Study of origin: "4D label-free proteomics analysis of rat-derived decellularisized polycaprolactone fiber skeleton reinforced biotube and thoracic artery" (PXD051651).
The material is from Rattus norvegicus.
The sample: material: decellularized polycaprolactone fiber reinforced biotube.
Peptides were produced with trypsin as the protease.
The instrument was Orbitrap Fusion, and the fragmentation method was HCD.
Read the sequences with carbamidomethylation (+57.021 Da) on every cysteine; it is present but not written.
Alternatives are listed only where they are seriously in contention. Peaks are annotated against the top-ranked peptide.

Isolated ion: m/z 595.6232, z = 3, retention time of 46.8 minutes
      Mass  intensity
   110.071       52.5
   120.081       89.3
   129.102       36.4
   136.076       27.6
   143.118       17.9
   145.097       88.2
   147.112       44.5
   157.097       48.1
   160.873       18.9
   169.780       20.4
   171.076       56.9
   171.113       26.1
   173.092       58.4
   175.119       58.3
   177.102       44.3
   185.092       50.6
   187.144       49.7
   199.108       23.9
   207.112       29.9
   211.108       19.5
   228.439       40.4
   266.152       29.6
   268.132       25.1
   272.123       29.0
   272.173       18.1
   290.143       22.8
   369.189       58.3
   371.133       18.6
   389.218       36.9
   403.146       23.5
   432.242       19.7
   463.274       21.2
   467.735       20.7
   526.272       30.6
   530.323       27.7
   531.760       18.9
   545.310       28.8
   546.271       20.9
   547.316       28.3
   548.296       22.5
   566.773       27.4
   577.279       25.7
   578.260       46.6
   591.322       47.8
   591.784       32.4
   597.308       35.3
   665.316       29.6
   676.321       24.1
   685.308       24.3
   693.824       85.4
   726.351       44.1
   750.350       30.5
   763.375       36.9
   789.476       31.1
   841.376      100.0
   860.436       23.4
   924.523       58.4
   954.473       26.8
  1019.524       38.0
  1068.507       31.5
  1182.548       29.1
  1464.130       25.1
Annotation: 175.119 y1 +R, 290.143 y2 +D, 389.218 y3 +V, 526.272 y4 +H, 597.308 y5 +A, 726.351 y6 +E, 841.376 y7 +D, 954.473 y8 +L, 1068.507 y9 +N, 1182.548 y10 +N, 591.784 y10++, 665.316 y11++ +F, 693.824 y12++ +G, 185.092 b2 +SP, 685.308 y12-NH3++, 268.132 b3-H2O, 157.097 a2, 110.071 immonium H, 120.081 immonium F
Top candidate: SPTIGFNNLDEAHVDR
Reliability: 99%
Alternative assignments: none
Chemical formula: C76H117N23O27
Precursor mass error: -0.6 ppm
Intensity explained: 38%
Bond coverage: 13 of 15
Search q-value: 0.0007
Order taken from the database: S1-P2, T3-I4